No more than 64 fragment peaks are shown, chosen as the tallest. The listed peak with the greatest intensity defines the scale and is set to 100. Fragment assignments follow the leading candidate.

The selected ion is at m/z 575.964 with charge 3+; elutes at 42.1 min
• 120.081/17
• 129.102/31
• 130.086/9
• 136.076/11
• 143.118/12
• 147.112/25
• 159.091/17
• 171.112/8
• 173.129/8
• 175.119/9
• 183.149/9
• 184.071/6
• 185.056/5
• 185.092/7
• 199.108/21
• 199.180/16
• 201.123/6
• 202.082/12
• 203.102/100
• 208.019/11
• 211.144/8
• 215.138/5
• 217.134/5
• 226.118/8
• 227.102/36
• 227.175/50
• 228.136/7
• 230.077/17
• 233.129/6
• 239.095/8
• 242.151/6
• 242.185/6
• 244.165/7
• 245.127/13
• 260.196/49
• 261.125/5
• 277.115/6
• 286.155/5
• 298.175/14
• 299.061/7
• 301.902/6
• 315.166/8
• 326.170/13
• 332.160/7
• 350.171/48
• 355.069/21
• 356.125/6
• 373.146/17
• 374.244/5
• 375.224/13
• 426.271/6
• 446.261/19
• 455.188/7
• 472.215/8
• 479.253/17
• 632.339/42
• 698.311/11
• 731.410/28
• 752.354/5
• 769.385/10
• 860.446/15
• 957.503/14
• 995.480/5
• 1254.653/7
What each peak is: y1-H2O 129.102, y1-NH3 130.086, y1 147.112, imm(W) 159.091, a2 202.082, b2 230.077, y2-H2O 242.185, y2 260.196, int. PLS 298.175, int. PEV 326.170, y3 375.224, int. KPLS 426.271, y4 446.261, b4-NH3 455.188, b4 472.215, y8++ 479.253, y5 632.339, int. PEVWAD 698.311, y6 731.410, b7-NH3 752.354, b7 769.385, y7 860.446, y8 957.503, b9 995.480
Top hit: NDNKPLSPEVWADLK, secure
PTMs: none | Matched intensity: 42% | Bond coverage: 10 of 14 | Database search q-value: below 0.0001 | Observed mass: 1724.870 Da | Order not shown by the fragments: N1-D2, N3-K4, P5-S7

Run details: The protein sample was treated with trypsin for digestion. The measurements used Q Exactive as the mass spectrometer and HCD for fragmentation.